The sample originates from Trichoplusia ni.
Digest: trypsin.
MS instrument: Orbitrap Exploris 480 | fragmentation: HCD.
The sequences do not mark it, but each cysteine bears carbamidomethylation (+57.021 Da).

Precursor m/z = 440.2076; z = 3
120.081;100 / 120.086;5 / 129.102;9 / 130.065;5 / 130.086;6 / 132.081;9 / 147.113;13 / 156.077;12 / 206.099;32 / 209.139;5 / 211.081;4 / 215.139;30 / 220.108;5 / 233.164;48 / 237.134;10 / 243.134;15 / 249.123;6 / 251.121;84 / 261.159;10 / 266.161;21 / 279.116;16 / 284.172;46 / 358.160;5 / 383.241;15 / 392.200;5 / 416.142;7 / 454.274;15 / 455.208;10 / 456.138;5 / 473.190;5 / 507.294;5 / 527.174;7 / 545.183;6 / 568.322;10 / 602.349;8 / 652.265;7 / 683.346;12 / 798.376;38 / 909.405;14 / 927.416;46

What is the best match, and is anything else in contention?
MFLEDDNAVHK (99%)

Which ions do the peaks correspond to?
imm(F) = 120.081, a2 = 251.121, int. FL-28 = 233.164, y8 = 927.416, y2 = 284.172, y7 = 798.376, int. LE-28 = 215.139, y2-18 = 266.161, b2 = 279.116, y4 = 454.274, y3 = 383.241, int. LE = 243.134, y8-18 = 909.405, y1 = 147.113, y6 = 683.346, int. VH = 237.134, int. FL = 261.159, y8-18^2 = 455.208, y5 = 568.322, y1-18 = 129.102, int. DDNA = 416.142, y1-17 = 130.086, int. LEDD = 473.190, int. LED = 358.160, b3 = 392.200, int. VH-28 = 209.139